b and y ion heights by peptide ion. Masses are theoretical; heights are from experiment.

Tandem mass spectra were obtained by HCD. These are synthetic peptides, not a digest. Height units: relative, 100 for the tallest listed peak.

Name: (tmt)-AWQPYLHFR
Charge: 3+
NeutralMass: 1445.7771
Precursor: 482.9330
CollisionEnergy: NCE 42
mzs: [175.119, 230.127, 301.207, 322.187, 459.246, 487.287, 572.330, 615.345, 712.398, 735.394, 832.446]
intensities: [53, 9, 100, 29, 24, 56, 26, 33, 2, 13, 14]
ion: ["y1", "y3^2+", "b1", "y2", "y3", "b2", "y4", "b3", "b4", "y5", "y6"]

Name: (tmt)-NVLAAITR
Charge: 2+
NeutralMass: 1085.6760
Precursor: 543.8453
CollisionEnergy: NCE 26
mzs: [175.119, 276.167, 344.213, 443.282, 460.288, 531.325, 556.366, 627.403, 644.409, 698.440, 743.477, 811.524, 912.572]
intensities: [100, 11, 33, 34, 7, 18, 21, 32, 44, 82, 32, 61, 68]
ion: ["y1", "y2", "b1", "b2", "y4", "y5", "b3", "b4", "y6", "b5", "y7", "b6", "b7"]

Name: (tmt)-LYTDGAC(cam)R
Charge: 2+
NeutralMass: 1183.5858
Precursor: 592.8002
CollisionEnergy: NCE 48
mzs: [175.119, 335.150, 343.254, 406.187, 463.208, 506.318, 578.235, 607.365, 679.283, 722.392, 779.414, 842.346, 850.451]
intensities: [66, 7, 43, 3, 100, 19, 6, 6, 3, 27, 20, 5, 3]
ion: ["y1", "y2", "b1", "y3", "y4", "b2", "y5", "b3", "y6", "b4", "b5", "y7", "b6"]

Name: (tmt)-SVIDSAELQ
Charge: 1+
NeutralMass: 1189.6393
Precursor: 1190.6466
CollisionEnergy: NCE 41
mzs: [147.076, 260.160, 317.202, 416.271, 529.355, 644.382, 731.414, 802.451, 931.493]
intensities: [4, 1, 100, 63, 20, 88, 32, 12, 6]
ion: ["y1", "y2", "b1", "b2", "b3", "b4", "b5", "b6", "b7"]

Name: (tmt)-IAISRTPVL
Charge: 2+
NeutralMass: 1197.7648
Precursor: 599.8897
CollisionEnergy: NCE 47
mzs: [132.102, 231.170, 328.223, 343.254, 385.758, 414.291, 429.271, 436.282, 527.375, 534.342, 585.372, 614.407, 672.404, 785.488, 856.525]
intensities: [3, 18, 24, 61, 28, 100, 9, 2, 71, 4, 7, 33, 11, 5, 21]
ion: ["y1", "y2", "y3", "b1", "b5^2+", "b2", "y4", "b6^2+", "b3", "b8^2+", "y5", "b4", "y6", "y7", "y8"]

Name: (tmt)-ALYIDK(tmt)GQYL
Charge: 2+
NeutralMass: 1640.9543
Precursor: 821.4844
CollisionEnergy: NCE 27
mzs: [295.165, 301.207, 414.291, 577.355, 581.865, 610.376, 674.405, 690.439, 755.937, 805.466, 837.503, 952.530, 1065.614, 1228.677]
intensities: [4, 45, 46, 31, 32, 14, 86, 23, 100, 95, 95, 20, 17, 20]
ion: ["y2", "b1", "b2", "b3", "b6^2+", "b7^2+", "b8^2+", "b4", "b9^2+", "b5", "y5", "y6", "y7", "y8"]

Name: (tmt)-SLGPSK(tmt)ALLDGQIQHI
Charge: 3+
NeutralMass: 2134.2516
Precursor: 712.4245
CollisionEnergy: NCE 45
mzs: [269.161, 317.202, 397.219, 430.286, 487.308, 514.829, 550.347, 606.889, 638.362, 663.431, 671.393, 695.383, 720.945, 749.456, 813.485, 853.494, 870.027, 1028.651, 1099.688, 1212.772]
intensities: [100, 59, 3, 36, 41, 61, 100, 88, 2, 31, 9, 3, 80, 39, 40, 3, 2, 5, 2, 3]
ion: ["y2", "b1", "y3", "b2", "b3", "b6^2+", "b7^2+", "b8^2+", "y5", "b9^2+", "b5", "y6", "b10^2+", "b11^2+", "b12^2+", "y14^2+", "b13^2+", "b6", "b7", "b8"]

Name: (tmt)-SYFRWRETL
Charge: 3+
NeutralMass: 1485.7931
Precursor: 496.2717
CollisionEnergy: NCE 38
mzs: [132.102, 233.150, 317.202, 392.221, 480.266, 485.261, 504.275, 518.293, 585.806, 627.334, 704.373]
intensities: [36, 18, 42, 44, 100, 12, 7, 16, 8, 24, 41]
ion: ["y1", "y2", "b1", "b4^2+", "b2", "b5^2+", "y7^2+", "y4", "y8^2+", "b3", "y5"]

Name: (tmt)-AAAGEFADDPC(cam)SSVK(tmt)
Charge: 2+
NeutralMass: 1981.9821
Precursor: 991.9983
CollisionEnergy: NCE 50
mzs: [301.207, 372.244, 376.276, 443.282, 475.344, 500.303, 562.376, 629.346, 649.408, 776.414, 809.439, 847.451, 906.492, 962.478, 1077.505]
intensities: [100, 70, 28, 34, 7, 32, 5, 36, 3, 6, 2, 1, 2, 3, 2]
ion: ["b1", "b2", "y1", "b3", "y2", "b4", "y3", "b5", "y4", "b6", "y5", "b7", "y6", "b8", "b9"]

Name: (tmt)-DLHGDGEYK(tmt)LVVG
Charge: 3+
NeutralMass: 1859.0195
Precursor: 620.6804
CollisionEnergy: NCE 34
mzs: [175.108, 298.174, 326.684, 345.197, 384.198, 412.709, 458.281, 477.230, 558.762, 595.340, 737.391, 744.518, 767.389, 793.933, 843.467, 907.581, 953.453]
intensities: [8, 40, 20, 32, 68, 36, 40, 100, 36, 20, 24, 4, 8, 12, 4, 4, 8]
ion: ["y2", "b3^2+", "b4^2+", "b1", "b5^2+", "b6^2+", "b2", "b7^2+", "b8^2+", "b3", "b9^2+", "y5", "b5", "b10^2+", "b11^2+", "y6", "b7"]

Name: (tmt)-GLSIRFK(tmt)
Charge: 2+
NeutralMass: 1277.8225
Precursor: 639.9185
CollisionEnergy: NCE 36
mzs: [287.192, 376.276, 378.750, 396.768, 400.276, 440.284, 487.308, 523.344, 600.392, 679.445, 756.493, 792.529, 879.561, 903.561, 992.645]
intensities: [38, 100, 34, 10, 47, 10, 36, 77, 36, 14, 42, 9, 39, 21, 18]
ion: ["b1", "y1", "b5^2+", "y4^2+", "b2", "y5^2+", "b3", "y2", "b4", "y3", "b5", "y4", "y5", "b6", "y6"]